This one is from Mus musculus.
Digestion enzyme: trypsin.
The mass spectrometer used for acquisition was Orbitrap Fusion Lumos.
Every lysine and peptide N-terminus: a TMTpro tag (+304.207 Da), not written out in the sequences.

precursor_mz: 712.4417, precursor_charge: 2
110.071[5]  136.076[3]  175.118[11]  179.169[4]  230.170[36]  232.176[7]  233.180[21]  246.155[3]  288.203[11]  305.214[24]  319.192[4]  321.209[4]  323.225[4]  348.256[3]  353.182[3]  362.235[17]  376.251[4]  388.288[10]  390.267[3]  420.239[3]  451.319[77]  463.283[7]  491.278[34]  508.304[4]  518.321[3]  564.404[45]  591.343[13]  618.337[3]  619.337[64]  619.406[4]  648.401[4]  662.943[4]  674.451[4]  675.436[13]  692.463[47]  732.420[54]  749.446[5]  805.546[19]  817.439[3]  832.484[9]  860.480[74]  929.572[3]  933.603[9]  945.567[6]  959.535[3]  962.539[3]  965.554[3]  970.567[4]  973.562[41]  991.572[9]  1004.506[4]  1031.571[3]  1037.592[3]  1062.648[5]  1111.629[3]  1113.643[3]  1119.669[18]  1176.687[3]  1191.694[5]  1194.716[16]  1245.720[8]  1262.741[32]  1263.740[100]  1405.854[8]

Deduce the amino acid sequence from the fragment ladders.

The neutral mass calculated from the precursor m/z 712.4417 and charge 2+ is 1422.869 Da.

y ladder (C-terminus first), start = water + proton (19.018):
y1 451.319: +432.301 = K(+304.21)
y2 564.404: +113.085 = L/I
y3 692.463: +128.059 = Q
y4 805.546: +113.083 = L/I
y5 933.603: +128.057 = Q
y6 1062.648: +129.045 = E
Subtract the last y ion from the whole peptide (MH+): 361.23 = G with the terminal +304.21

In the b series, reading runs from the N-terminus and begins at a proton (1.007):
b1 362.235: +361.228 = G with the terminal +304.21
b2 491.278: +129.043 = E
b3 619.337: +128.059 = Q
b4 732.420: +113.083 = L/I
b5 860.480: +128.060 = Q
b6 973.562: +113.082 = L/I
Gap between the last b ion and the whole peptide (MH+, less water): 432.30 = K(+304.21)

Match: GEQIQLK, calculated mass 1422.869 Da. The mass differences alone cannot distinguish L from I.

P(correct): 0.99
Fragment annotation:
305.214: tag ion
362.235: b1
451.319: y1
463.283: a2
491.278: b2
564.404: y2
591.343: a3
619.337: b3
674.451: y3-18
675.436: y3-17
692.463: y3
732.420: b4
805.546: y4
832.484: a5
860.480: b5
933.603: y5
945.567: a6
973.562: b6
1062.648: y6